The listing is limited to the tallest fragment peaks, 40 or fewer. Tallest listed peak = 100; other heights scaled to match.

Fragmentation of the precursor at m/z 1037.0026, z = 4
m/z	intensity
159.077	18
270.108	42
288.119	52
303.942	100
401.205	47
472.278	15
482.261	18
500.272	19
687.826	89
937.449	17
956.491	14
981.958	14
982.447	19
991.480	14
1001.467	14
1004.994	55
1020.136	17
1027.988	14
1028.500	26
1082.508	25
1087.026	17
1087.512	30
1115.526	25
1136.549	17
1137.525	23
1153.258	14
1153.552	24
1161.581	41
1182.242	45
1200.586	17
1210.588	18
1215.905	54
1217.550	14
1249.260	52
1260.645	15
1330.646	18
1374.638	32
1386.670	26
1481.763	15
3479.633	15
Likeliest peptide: GTELVTSLTSVLHDDKEFPNPEVFDPGHFLDENGNFK
Chance of being right: 0.60
Next best: another sequence or form (0.40)
What each peak is: 1374.638 [y12]; 687.826 [y12++]; 1115.526 [y29+++]; 1182.242 [y31+++]; 1215.905 [y32+++]; 159.077 [b2]; 288.119 [b3]; 401.205 [b4]; 500.272 [b5]; 270.108 [b3-H2O]; 482.261 [b5-H2O]; 472.278 [a5]

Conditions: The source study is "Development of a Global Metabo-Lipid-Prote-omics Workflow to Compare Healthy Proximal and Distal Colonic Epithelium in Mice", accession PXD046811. Sample from Mus musculus. Proteolysis was carried out with trypsin. Fragment spectra were generated by HCD and measured on Q Exactive HF-X.